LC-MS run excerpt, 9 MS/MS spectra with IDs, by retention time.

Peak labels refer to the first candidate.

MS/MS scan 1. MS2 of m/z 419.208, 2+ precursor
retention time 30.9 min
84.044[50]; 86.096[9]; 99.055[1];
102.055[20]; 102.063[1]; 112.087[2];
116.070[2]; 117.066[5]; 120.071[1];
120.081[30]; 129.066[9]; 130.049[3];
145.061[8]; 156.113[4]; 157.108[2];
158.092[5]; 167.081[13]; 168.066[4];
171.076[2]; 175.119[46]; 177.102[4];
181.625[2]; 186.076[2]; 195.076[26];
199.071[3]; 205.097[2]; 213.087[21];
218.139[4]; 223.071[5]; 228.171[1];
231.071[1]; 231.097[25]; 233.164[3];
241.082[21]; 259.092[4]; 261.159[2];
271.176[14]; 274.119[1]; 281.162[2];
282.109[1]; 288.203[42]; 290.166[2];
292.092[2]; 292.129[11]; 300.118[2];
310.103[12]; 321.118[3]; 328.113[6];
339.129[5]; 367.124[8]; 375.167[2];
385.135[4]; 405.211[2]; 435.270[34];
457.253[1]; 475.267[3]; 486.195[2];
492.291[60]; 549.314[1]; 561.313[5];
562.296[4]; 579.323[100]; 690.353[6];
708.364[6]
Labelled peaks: y1 at 175.119, y2 at 288.203, y3 at 435.270, y4 at 492.291, y5 at 579.323, y5(2+) at 290.166, y6 at 708.364, b2 at 259.092, y1-18 at 157.108, y1-17 at 158.092, y2-17 at 271.176, y4-17 at 475.267, y5-18 at 561.313, y5-17 at 562.296, y5-18(2+) at 281.162, y6-18 at 690.353, b2-18 at 241.082, b3-18 at 328.113, b4-18 at 385.135, a1 at 102.055, a2 at 231.097, int. SG-28 at 117.066, int. SG at 145.061, int. GF-28 at 177.102, int. GF at 205.097, int. FL-28 at 233.164, int. FL at 261.159, int. SGF-18 at 274.119, int. SGF at 292.129, int. SGFL at 405.211, imm(E-18) at 84.044, imm(L/I) at 86.096, imm(R-17) at 112.087, imm(F) at 120.081
Sequences that fit:
#1 EESGFLR (prob. 99%)
Chemical formula: C36H56N10O13
Monoisotopic mass: 836.4028 Da
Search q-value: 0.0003

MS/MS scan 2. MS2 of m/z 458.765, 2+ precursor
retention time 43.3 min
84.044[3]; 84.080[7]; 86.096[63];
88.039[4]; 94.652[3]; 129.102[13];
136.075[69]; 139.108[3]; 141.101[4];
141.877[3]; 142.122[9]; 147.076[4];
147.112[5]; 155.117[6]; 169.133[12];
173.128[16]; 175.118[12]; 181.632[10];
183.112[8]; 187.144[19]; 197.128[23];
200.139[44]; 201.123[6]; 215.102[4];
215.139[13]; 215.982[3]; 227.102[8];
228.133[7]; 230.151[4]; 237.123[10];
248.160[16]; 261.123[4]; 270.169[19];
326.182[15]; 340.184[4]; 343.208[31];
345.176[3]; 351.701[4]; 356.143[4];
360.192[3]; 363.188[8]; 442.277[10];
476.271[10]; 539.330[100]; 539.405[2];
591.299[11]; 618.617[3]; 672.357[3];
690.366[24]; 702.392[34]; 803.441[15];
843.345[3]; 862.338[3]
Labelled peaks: y1 at 175.118, y3 at 343.208, y4 at 442.277, y5 at 539.330, y5(2+) at 270.169, y6 at 702.392, y6(2+) at 351.701, y7 at 803.441, b2 at 215.139, y3-17 at 326.182, b2-18 at 197.128, b3-18 at 360.192, a2 at 187.144, int. YP at 261.123, imm(L/I) at 86.096, imm(Y) at 136.075
Sequences that fit:
#1 ITYPVPAR (prob. 99%)
Chemical formula: C43H69N11O11
Monoisotopic mass: 915.5178 Da
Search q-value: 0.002

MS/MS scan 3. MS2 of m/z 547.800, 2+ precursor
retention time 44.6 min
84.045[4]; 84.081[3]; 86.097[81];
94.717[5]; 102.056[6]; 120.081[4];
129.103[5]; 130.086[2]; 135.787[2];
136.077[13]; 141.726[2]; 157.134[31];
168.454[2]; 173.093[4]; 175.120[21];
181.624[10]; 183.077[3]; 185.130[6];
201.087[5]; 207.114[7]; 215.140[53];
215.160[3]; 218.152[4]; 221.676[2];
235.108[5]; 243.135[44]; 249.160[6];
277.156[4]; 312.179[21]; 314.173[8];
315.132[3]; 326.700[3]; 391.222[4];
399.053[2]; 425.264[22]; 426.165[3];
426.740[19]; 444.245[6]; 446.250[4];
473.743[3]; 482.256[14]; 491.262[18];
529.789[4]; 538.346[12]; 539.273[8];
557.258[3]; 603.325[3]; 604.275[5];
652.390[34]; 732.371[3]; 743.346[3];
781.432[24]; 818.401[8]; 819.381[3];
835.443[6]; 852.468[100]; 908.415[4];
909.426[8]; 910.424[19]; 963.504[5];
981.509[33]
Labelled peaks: y1 at 175.120, y2 at 312.179, y3 at 425.264, y4 at 538.346, y5 at 652.390, y5(2+) at 326.700, y6 at 781.432, y6(2+) at 391.222, y7 at 852.468, y7(2+) at 426.740, y8 at 981.509, y8(2+) at 491.262, b2 at 243.135, b3 at 314.173, b5 at 557.258, y7-17 at 835.443, y8-18 at 963.504, y8-18(2+) at 482.256, a2 at 215.140, int. EA-28 at 173.093, int. EA-18 at 183.077, int. EA at 201.087, int. AEN at 315.132, imm(E-18) at 84.045, imm(L/I) at 86.097, imm(E) at 102.056
Sequences that fit:
#1 IEAENLLHR (prob. 99%)
Chemical formula: C47H79N15O15
Monoisotopic mass: 1093.5880 Da
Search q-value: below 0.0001

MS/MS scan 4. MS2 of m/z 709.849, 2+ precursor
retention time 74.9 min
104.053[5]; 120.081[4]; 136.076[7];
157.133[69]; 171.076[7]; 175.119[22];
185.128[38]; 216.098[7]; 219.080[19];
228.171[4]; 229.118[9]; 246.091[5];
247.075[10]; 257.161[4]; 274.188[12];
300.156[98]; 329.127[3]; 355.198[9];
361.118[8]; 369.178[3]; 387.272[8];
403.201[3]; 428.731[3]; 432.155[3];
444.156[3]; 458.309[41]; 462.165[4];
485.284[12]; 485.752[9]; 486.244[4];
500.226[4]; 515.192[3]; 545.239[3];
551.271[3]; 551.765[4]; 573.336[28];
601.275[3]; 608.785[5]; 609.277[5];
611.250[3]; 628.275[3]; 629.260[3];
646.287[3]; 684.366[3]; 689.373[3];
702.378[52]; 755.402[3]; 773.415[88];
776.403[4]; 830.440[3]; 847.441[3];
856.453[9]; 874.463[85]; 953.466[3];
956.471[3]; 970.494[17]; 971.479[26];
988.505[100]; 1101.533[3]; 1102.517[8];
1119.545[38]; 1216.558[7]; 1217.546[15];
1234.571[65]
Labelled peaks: y1 at 175.119, y2 at 274.188, y3 at 387.272, y4 at 458.309, y5 at 573.336, y6 at 702.378, y7 at 773.415, y8 at 874.463, y9 at 988.505, y10 at 1119.545, y11 at 1234.571, b2 at 185.128, b3 at 300.156, b5 at 545.239, b6 at 646.287, y2-17 at 257.161, y6-18 at 684.366, y7-18 at 755.402, y8-18 at 856.453, y8-18(2+) at 428.731, y9-18 at 970.494, y9-17 at 971.479, y9-18(2+) at 485.752, y9-17(2+) at 486.244, y10-18 at 1101.533, y10-17 at 1102.517, y10-18(2+) at 551.271, y10-17(2+) at 551.765, y11-18 at 1216.558, y11-17 at 1217.546, y11-18(2+) at 608.785, y11-17(2+) at 609.277, b6-18 at 628.275, b6-17 at 629.260, a2 at 157.133, int. NT at 216.098, int. DM-28 at 219.080, int. LD at 229.118, int. MN at 246.091, int. DM at 247.075, int. DMN at 361.118, int. DMNT at 462.165, imm(M) at 104.053
Sequences that fit:
#1 ALDMNTAEDAIVR (prob. 99%)
Chemical formula: C58H99N17O22S
Monoisotopic mass: 1417.6871 Da
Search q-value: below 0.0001

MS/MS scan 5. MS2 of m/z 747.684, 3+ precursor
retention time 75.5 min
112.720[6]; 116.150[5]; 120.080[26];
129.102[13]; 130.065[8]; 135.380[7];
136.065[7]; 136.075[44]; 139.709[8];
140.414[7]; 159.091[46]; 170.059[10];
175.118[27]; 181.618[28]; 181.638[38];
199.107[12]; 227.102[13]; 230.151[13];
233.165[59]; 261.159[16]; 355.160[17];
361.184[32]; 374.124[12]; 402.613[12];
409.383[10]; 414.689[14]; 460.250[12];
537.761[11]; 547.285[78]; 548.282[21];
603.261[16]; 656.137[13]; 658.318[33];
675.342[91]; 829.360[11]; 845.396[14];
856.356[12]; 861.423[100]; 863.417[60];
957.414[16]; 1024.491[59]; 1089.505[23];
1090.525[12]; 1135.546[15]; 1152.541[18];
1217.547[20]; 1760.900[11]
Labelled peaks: y1 at 175.118, y3 at 361.184, y4 at 460.250, y5 at 547.285, y6 at 675.342, y7 at 861.423, y8 at 1024.491, y9 at 1152.541, b2 at 261.159, b7 at 863.417, b9 at 1089.505, b10 at 1217.547, y6-17 at 658.318, b7-18 at 845.396, a2 at 233.165, int. EP-28 at 199.107, int. EP at 227.102, int. TK at 230.151, int. PEQ at 355.160, imm(F) at 120.080, imm(Y) at 136.075, imm(W) at 159.091
Sequences that fit:
#1 FITKDEEPEQYWQSVGER (prob. 99%)
Chemical formula: C100H145N25O34
Monoisotopic mass: 2240.0386 Da
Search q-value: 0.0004

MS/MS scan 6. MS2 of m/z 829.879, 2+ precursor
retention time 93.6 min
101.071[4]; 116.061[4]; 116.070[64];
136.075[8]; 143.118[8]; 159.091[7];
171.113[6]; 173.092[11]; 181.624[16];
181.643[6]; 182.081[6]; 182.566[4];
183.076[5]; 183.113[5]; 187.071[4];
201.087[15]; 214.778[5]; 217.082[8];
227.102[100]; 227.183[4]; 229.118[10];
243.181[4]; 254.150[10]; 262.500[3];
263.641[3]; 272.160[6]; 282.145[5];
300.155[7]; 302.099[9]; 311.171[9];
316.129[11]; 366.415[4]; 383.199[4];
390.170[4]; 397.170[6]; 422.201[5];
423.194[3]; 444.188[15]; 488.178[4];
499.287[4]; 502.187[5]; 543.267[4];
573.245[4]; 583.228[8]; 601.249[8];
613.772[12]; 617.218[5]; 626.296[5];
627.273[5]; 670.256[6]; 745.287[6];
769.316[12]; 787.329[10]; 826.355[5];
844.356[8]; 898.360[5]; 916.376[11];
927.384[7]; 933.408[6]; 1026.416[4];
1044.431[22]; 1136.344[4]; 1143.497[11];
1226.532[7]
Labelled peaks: y1 at 116.070, b2 at 201.087, b3 at 300.155, b6 at 601.249, b7 at 787.329, b8 at 916.376, b9 at 1044.431, b10 at 1143.497, y2-18 at 227.102, b2-18 at 183.076, b3-18 at 282.145, b4-18 at 397.170, b6-18 at 583.228, b7-18 at 769.316, b8-18 at 898.360, b9-18 at 1026.416, b11-18 at 1226.532, a2 at 173.092, a3 at 272.160, int. AV-28 at 143.118, int. AV at 171.113, int. GE at 187.071, int. VE at 229.118, int. DGE at 302.099, int. EW at 316.129, int. WEQ at 444.188, int. DGEW at 488.178, imm(Q) at 101.071, imm(W) at 159.091
Sequences that fit:
#1 EAVDGEWEQVTAVEP (prob. 99%)
Chemical formula: C72H107N17O28
Monoisotopic mass: 1657.7471 Da
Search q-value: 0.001

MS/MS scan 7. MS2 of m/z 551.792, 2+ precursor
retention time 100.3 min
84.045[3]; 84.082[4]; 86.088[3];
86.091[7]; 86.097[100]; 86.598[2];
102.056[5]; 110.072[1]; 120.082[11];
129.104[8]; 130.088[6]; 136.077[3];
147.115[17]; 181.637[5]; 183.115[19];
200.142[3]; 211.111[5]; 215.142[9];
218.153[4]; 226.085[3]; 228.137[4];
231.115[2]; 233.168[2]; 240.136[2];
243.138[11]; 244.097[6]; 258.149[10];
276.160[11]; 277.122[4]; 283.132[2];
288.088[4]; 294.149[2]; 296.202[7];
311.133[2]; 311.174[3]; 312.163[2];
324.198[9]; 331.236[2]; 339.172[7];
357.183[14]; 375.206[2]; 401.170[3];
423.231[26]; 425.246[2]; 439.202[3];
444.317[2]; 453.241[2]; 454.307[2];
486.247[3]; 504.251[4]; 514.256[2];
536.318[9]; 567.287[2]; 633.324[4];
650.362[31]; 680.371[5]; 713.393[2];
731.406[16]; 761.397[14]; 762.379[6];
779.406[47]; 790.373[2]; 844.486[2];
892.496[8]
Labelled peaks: y1 at 147.115, y2 at 276.160, y3 at 423.231, y4 at 536.318, y5 at 650.362, y6 at 779.406, y7 at 892.496, b2 at 211.111, b3 at 324.198, b4 at 453.241, b5 at 567.287, b6 at 680.371, y1-18 at 129.104, y1-17 at 130.088, y2-18 at 258.149, y6-18 at 761.397, y6-17 at 762.379, a1 at 84.045, a2 at 183.115, a3 at 296.202, a4 at 425.246, int. NI-28 at 200.142, int. IE-28 at 215.142, int. EN-18 at 226.085, int. NI at 228.137, int. IE at 243.138, int. EN at 244.097, int. FE at 277.122, int. IEN-18 at 339.172, int. IEN at 357.183, int. NIF at 375.206, int. ENIF at 504.251, imm(K-17) at 84.082, imm(L/I) at 86.097, imm(E) at 102.056, imm(F) at 120.082
Sequences that fit:
#1 [Gln->pyro-Glu]-QVIENIFEK (prob. 99%)
Chemical formula: C51H79N11O16
Monoisotopic mass: 1101.5706 Da
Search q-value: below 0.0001

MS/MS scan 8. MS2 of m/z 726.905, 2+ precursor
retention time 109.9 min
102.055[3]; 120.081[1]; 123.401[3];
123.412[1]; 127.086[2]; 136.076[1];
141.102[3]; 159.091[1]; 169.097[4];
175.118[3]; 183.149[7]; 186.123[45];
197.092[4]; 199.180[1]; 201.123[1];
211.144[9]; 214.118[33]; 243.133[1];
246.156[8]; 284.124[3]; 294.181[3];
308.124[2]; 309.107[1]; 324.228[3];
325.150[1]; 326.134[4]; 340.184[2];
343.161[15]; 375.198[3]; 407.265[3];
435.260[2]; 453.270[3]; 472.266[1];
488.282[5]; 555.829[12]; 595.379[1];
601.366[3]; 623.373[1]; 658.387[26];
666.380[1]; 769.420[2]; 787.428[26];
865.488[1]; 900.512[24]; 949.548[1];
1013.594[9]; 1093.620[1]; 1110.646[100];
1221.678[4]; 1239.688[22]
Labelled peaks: y1 at 175.118, y2 at 246.156, y3 at 375.198, y4 at 488.282, y5 at 601.366, y6 at 658.387, y7 at 787.428, y8 at 900.512, y9 at 1013.594, y10 at 1110.646, y10(2+) at 555.829, y11 at 1239.688, b2 at 214.118, b3 at 343.161, b6 at 666.380, y7-18 at 769.420, y10-17 at 1093.620, y11-18 at 1221.678, b2-17 at 197.092, b3-18 at 325.150, b3-17 at 326.134, a2 at 186.123, int. PL-28 at 183.149, int. PL at 211.144, int. LE at 243.133, int. PLL at 324.228, int. EPL at 340.184, int. EPLL at 453.270, int. PLLEGL at 623.373, imm(E) at 102.055
Sequences that fit:
#1 NVEPLLEGLLEAR (prob. 99%)
Chemical formula: C64H109N17O21
Monoisotopic mass: 1451.7984 Da
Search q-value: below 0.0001

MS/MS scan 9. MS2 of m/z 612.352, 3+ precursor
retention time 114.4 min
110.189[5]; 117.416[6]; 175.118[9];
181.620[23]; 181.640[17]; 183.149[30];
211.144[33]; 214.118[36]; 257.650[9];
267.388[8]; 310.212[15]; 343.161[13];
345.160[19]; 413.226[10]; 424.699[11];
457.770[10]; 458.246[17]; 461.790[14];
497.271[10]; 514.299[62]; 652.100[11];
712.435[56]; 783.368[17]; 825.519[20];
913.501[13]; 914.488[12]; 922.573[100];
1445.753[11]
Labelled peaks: y1 at 175.118, y4 at 514.299, y4(2+) at 257.650, y6 at 712.435, y7 at 825.519, y8 at 922.573, y8(2+) at 461.790, b2 at 214.118, b3 at 345.160, b4 at 458.246, y4-17 at 497.271, b7-17 at 783.368, int. LP-28 at 183.149, int. LP at 211.144, int. PLV at 310.212, int. LDN at 343.161
Sequences that fit:
#1 VNMILDNLPLVVPIER (prob. 99%)
Chemical formula: C83H143N21O23S
Monoisotopic mass: 1834.0386 Da
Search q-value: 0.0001

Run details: The sample was prepared from Arabidopsis thaliana. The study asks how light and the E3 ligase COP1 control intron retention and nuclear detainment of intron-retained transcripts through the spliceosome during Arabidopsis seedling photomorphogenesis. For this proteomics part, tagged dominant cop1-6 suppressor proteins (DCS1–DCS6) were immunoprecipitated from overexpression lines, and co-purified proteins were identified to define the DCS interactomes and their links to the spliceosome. The peptides come from proteins digested with trypsin. The mass spectrometer used was Orbitrap Fusion, with HCD as the fragmentation method.